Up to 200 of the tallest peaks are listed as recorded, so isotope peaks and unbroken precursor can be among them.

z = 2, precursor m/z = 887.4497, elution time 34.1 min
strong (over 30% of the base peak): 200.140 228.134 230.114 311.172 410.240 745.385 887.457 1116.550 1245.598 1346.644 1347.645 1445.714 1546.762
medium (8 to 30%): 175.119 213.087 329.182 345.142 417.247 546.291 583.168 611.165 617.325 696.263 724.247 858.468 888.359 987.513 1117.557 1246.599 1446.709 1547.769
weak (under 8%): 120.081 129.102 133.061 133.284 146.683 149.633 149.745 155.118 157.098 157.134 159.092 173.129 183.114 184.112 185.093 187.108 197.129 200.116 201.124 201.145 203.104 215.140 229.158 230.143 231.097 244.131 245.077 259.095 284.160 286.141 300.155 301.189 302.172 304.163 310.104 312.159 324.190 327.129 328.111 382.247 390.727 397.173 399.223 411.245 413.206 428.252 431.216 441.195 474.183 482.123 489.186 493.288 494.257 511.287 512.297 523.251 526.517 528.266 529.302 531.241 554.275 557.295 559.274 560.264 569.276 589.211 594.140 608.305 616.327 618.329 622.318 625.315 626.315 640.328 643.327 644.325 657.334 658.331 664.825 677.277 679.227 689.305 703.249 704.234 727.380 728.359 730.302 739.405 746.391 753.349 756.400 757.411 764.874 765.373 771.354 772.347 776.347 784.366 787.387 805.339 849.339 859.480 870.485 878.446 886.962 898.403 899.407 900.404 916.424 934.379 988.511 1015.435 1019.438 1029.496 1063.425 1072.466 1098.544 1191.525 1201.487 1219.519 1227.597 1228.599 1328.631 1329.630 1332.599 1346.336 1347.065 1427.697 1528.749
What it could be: {"NITVTEEEIQAEIER": "very strong, 99%"}
Elemental formula: C74H124N20O30; Calculated mass: 1772.8792 Da; Bond coverage: 13 of 14; Neutral mass: 1772.885 Da; Cleavage: one end was not made by the enzyme
Assignments:
1346.644	y11
200.140	a2
311.172	b3-H2O
1347.645	y11 isotope
228.134	b2
1546.762	y13
1245.598	y10
1116.550	y9
1445.714	y12
745.385	y6
410.240	b4-H2O
987.513	y8
329.182	b3
858.468	y7
617.325	y5
1547.769	y13 isotope
1446.709	y12 isotope
417.247	y3
1246.599	y10 isotope
1117.557	y9 isotope
546.291	y4
213.087	int. TE-H2O
175.119	y1
201.124	int. TV
304.163	y2
529.302	b5
988.511	y8 isotope
916.424	b8
173.129	int. TV-CO
746.391	y6 isotope
764.874	y13-H2O++
1328.631	y11-H2O
183.114	int. TV-H2O
428.252	b4
215.140	int. IT
1528.749	y13-H2O
878.446	p-H2O++
618.329	y5 isotope
640.328	b6-H2O
231.097	int. TE
302.172	int. TVT
511.287	b5-H2O
1098.544	y9-H2O
1427.697	y12-H2O
312.159	b3-NH3
1228.599	b11
1329.630	y11-H2O isotope
664.825	y11-H2O++
727.380	y6-H2O
728.359	y6-NH3
201.145	a2 isotope
489.186	int. TEEE
301.189	a3
1029.496	b9
431.216	int. TVTE
898.403	b8-H2O
1227.597	y10-H2O
203.104	int. TE-CO
411.245	b4-H2O isotope
494.257	y8++
787.387	b7
284.160	int. TVT-H2O
765.373	y13-H2O++ isotope
899.407	b8-H2O isotope
259.095	int. EE
197.129	int. IT-H2O

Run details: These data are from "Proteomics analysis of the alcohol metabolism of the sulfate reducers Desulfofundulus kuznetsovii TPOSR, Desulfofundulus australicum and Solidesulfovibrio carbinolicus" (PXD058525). Sample conditions: organism: Desulfofundulus kuznetsovii; strain: TPOSR; material: cells; genotype: wild type; treatment: electron donor: lactate (control); dose: 20 mM; time: mid-exponential phase; setting: 55 °C. Protein digestion was performed with trypsin. Spectra were acquired by HCD fragmentation; the instrument was Orbitrap Exploris 480.